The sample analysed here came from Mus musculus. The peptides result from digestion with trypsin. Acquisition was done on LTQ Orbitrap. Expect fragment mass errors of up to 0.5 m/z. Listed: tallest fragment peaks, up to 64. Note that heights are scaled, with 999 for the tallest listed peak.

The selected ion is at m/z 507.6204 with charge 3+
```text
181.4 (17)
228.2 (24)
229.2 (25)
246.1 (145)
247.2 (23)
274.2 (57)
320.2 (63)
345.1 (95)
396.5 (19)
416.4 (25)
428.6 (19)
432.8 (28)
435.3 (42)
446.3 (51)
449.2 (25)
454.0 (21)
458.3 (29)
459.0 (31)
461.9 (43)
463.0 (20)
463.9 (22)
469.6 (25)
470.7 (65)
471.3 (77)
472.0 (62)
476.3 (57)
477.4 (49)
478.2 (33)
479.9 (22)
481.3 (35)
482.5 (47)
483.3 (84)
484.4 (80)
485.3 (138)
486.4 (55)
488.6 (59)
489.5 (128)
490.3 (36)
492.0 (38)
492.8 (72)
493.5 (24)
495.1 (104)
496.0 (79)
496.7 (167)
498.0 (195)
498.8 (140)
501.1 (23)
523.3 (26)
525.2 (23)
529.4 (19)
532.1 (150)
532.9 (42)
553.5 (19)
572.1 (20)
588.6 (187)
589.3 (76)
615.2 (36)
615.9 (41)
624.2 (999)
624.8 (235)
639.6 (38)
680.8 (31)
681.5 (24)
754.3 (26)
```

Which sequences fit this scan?
C[Carbamidomethyl]LALATHDNPLK[Label:13C(6)]R[Label:13C(6)] [99%]

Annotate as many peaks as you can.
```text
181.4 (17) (n/a)
228.2 (24) (n/a)
229.2 (25) (n/a)
246.1 (145) (a2)
247.2 (23) (n/a)
274.2 (57) (b2)
320.2 (63) (n/a)
345.1 (95) (b3)
396.5 (19) (n/a)
416.4 (25) (n/a)
428.6 (19) (n/a)
432.8 (28) (n/a)
435.3 (42) (n/a)
446.3 (51) (n/a)
449.2 (25) (n/a)
454.0 (21) (n/a)
458.3 (29) (b4)
459.0 (31) (n/a)
461.9 (43) (n/a)
463.0 (20) (n/a)
463.9 (22) (n/a)
469.6 (25) (n/a)
470.7 (65) (n/a)
471.3 (77) (n/a)
472.0 (62) (n/a)
476.3 (57) (n/a)
477.4 (49) (n/a)
478.2 (33) (n/a)
479.9 (22) (n/a)
481.3 (35) (n/a)
482.5 (47) (n/a)
483.3 (84) (n/a)
484.4 (80) (n/a)
485.3 (138) (n/a)
486.4 (55) (n/a)
488.6 (59) (n/a)
489.5 (128) (n/a)
490.3 (36) (n/a)
492.0 (38) (n/a)
492.8 (72) (n/a)
493.5 (24) (n/a)
495.1 (104) (n/a)
496.0 (79) (n/a)
496.7 (167) (y8++)
498.0 (195) (n/a)
498.8 (140) (n/a)
501.1 (23) (n/a)
523.3 (26) (n/a)
525.2 (23) (n/a)
529.4 (19) (n/a)
532.1 (150) (y9++)
532.9 (42) (n/a)
553.5 (19) (n/a)
572.1 (20) (n/a)
588.6 (187) (y10++)
589.3 (76) (n/a)
615.2 (36) (n/a)
615.9 (41) (n/a)
624.2 (999) (y11++)
624.8 (235) (n/a)
639.6 (38) (y5)
680.8 (31) (n/a)
681.5 (24) (n/a)
754.3 (26) (n/a)
```